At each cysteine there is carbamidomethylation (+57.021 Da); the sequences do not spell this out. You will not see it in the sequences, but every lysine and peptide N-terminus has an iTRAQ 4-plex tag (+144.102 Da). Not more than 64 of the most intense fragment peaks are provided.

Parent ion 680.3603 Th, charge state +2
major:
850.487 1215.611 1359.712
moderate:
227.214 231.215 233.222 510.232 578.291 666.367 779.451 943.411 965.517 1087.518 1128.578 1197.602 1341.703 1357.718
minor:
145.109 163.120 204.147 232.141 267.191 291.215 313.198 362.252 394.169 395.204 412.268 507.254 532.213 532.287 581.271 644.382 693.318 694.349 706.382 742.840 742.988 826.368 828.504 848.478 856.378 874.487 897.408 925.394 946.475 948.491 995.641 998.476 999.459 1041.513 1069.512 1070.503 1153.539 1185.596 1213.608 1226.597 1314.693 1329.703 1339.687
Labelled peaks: no ion series assigned
Candidates: unknown
Measured neutral mass: 1358.706 Da

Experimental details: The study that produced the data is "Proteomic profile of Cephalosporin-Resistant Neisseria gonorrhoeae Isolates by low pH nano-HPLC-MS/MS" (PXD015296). The origin of the sample is Neisseria gonorrhoeae. Conditions of this sample: material: cells; medium: GC agar; time: 20 h growth; extract: whole-cell lysate, tryptic peptides; itraq channels: reference strain ATCC 49226 (114) and three cephalosporin-resistant clinical isolates (115, 116, 117). Enzyme used for proteolysis: trypsin. Instrument of acquisition: Q Exactive.